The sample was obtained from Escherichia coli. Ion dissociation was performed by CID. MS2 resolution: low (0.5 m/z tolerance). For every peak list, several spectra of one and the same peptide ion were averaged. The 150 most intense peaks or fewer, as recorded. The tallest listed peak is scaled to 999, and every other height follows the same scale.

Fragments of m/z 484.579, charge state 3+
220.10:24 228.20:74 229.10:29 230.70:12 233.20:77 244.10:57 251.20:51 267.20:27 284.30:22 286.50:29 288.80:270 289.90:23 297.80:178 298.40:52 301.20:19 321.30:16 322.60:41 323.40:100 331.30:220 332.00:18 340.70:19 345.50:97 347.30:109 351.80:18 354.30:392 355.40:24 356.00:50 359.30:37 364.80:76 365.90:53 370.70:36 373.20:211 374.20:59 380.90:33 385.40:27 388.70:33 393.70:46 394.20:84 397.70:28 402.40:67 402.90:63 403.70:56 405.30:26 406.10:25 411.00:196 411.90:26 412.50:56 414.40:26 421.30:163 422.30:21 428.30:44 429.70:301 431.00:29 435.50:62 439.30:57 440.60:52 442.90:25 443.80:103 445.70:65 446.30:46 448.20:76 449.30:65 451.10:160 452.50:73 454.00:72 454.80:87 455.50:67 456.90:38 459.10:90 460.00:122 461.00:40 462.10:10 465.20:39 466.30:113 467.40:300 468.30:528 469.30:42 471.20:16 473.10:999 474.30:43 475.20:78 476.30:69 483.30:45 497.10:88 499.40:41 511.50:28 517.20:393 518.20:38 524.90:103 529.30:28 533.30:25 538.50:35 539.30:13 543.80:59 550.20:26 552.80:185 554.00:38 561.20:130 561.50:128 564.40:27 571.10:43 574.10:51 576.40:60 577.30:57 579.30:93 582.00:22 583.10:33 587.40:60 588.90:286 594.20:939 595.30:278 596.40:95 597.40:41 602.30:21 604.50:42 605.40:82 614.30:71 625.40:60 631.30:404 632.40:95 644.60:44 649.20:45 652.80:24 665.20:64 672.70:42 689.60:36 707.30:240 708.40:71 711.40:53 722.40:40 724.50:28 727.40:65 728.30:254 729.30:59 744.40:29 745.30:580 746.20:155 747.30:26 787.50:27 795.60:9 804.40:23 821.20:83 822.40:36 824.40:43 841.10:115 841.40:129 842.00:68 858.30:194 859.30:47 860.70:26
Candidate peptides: {"HLNTQLNNGESPK": "99%"}
PTMs: none
Explained intensity: 40%
Bond coverage: 7 of 12
From protein: ADP-L-glycero-D-manno-heptose-6-epimerase (hldD, P67910)
Location: 187-199
Protein's organism: Escherichia coli
Order taken from the database: H1-T4, G9-E10, P12-K13
Matched peaks:
ion	m/z
y2	244.10
b5²⁺	297.80
b6²⁺	354.30
y7²⁺	373.20
y8²⁺	429.70
b4	466.30
b8²⁺	468.30
y5	517.20
y5 13C	518.20
b10²⁺	561.20
b5	594.20
b5 13C	595.30
y6	631.30
y6 13C	632.40
b6	707.30
b6 13C	708.40
y7-NH3	728.30
y7-NH3 13C	729.30
y7	745.30
y7 13C	746.20
y8-NH3	841.40
y8	858.30
y8 13C	859.30